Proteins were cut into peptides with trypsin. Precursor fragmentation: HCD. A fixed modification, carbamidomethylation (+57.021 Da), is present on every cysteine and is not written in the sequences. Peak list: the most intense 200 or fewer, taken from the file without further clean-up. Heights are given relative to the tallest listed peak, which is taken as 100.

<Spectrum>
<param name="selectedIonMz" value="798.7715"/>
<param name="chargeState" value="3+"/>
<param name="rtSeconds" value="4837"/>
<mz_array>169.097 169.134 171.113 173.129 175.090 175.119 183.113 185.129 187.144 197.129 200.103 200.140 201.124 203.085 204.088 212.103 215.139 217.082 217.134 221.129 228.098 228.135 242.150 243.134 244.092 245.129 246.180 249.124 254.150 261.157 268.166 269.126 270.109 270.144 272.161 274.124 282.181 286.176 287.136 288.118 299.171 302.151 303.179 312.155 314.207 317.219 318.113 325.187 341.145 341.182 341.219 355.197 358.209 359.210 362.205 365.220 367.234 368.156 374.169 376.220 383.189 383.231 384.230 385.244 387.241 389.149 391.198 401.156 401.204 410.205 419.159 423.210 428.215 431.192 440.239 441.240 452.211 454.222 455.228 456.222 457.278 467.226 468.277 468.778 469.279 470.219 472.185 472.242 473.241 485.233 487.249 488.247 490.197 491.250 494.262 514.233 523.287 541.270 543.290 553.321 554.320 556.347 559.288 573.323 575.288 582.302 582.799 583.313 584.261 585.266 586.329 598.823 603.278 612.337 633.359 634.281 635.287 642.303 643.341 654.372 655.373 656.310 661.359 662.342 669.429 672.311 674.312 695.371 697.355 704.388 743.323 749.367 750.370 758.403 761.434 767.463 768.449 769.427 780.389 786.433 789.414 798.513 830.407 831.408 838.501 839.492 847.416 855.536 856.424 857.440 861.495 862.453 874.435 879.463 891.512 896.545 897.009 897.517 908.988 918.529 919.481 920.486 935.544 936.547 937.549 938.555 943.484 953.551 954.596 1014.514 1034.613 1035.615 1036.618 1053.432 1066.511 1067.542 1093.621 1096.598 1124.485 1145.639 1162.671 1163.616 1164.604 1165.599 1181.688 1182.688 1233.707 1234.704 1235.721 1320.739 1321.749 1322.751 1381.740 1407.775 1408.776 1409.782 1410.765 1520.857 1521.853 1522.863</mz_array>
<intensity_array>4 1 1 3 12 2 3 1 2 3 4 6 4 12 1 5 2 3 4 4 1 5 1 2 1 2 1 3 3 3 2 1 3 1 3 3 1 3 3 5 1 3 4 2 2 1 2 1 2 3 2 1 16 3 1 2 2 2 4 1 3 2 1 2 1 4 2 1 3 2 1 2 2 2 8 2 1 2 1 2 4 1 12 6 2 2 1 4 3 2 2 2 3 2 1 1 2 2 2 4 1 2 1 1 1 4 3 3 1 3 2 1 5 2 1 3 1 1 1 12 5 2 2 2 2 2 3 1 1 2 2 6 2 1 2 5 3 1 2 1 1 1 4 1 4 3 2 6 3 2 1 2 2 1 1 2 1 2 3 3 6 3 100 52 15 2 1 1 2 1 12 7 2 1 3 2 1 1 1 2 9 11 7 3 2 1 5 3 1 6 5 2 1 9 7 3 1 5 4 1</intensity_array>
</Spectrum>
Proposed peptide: AMADTLASILSSAQVPAITIHGAR, probable, 90%
Precursor mass error: +7.9 ppm
Matched intensity: 62%
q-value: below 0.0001
Residues whose order the peaks leave open: A1-M2, S8-I9, P16-I18, G22-A23
Ion assignments: {"175.119": "y1", "303.179": "y3", "440.239": "y4", "553.321": "y5", "654.372": "y6", "935.544": "y9", "468.277": "y9++", "1034.613": "y10", "1162.671": "y11", "1233.707": "y12", "1320.739": "y13", "1407.775": "y14", "704.388": "y14++", "1520.857": "y15", "1096.598": "y22++", "203.085": "b2", "274.124": "b3", "389.149": "b4", "490.197": "b5", "603.278": "b6", "674.312": "b7", "874.435": "b9", "423.210": "y4-NH3", "1145.639": "y11-NH3", "573.323": "y11-NH3++", "472.185": "b5-H2O", "585.266": "b6-H2O", "656.310": "b7-H2O", "856.424": "b9-H2O", "175.090": "a2", "575.288": "a6", "169.097": "internal PA", "169.134": "internal VP-CO", "173.129": "internal SI-CO", "183.113": "internal SI-H2O", "185.129": "internal LA", "187.144": "internal TL-CO", "197.129": "internal VP", "200.103": "internal AQ", "200.140": "internal QV-CO", "201.124": "internal SI", "215.139": "internal TL", "217.082": "internal DT", "228.135": "internal QV", "254.150": "internal LAS-H2O", "268.166": "internal VPA", "269.126": "internal SAQ-H2O", "270.109": "internal ADT-H2O", "272.161": "internal LAS", "282.181": "internal PAI", "286.176": "internal TLA", "287.136": "internal SAQ", "288.118": "internal ADT", "299.171": "internal AQV", "314.207": "internal SIL", "318.113": "internal MAD", "325.187": "internal QVP", "374.169": "internal SSAQ", "383.231": "internal PAIT", "385.244": "internal LASI", "401.204": "internal ADTL", "419.159": "internal MADT", "204.088": "b2 isotope", "441.240": "y4 isotope", "468.778": "y9++ isotope", "469.279": "y9++ 2nd isotope", "554.320": "y5 isotope", "655.373": "y6 isotope", "936.547": "y9 isotope", "937.549": "y9 2nd isotope", "938.555": "y9 3rd isotope", "1035.615": "y10 isotope", "1036.618": "y10 2nd isotope", "1234.704": "y12 isotope", "1321.749": "y13 isotope", "1322.751": "y13 2nd isotope", "1408.776": "y14 isotope", "1409.782": "y14 2nd isotope", "1521.853": "y15 isotope", "1522.863": "y15 2nd isotope"}
Likely also present: TFLEVAAGIDDVPFGISTEDAVK/3 at m/z 798.74, with y2 246.180, b2 249.124, y3 317.219, b4 491.250, b6 661.359, y7 749.367, b8 789.414, y8 862.453, y9 919.481